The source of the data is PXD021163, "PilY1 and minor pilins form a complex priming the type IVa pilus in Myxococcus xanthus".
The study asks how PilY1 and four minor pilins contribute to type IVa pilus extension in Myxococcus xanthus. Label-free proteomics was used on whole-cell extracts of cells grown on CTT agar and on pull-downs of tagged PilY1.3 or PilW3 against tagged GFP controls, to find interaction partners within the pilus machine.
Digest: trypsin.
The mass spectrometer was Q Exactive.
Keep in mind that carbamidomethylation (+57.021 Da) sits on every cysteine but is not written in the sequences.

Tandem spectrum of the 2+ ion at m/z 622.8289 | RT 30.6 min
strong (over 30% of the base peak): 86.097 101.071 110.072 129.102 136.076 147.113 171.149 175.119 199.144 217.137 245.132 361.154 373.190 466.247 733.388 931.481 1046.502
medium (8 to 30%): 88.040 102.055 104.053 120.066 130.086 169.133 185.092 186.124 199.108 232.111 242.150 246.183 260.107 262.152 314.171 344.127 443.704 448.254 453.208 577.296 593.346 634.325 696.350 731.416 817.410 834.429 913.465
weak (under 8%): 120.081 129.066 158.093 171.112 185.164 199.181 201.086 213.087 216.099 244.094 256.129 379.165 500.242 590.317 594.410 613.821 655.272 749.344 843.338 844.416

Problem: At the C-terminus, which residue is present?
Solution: R, arginine.

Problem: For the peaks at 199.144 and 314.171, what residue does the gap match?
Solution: Between the peaks lies a gap of 115.027, matching aspartate (D), for which the residue mass is 115.027.

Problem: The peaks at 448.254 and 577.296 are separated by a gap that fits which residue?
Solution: The spacing of 129.042 matches glutamate (E), whose residue mass is 129.043.

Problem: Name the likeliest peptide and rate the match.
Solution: VVDPTGVESVSR
Estimated confidence: almost certain, 99%
Not ruled out: none

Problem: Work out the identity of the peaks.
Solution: 171.149 a2, 931.481 y9, 175.119 y1, 199.144 b2, 466.247 y9++, 1046.502 y10, 733.388 y7, 314.171 b3, 834.429 y8, 102.055 imm. E, 577.296 y5, 448.254 y4, 262.152 y2, 913.465 y9-H2O, 817.410 y8-NH3, 88.040 imm. D, 256.129 int PTG, 613.821 prec-H2O++, 158.093 y1-NH3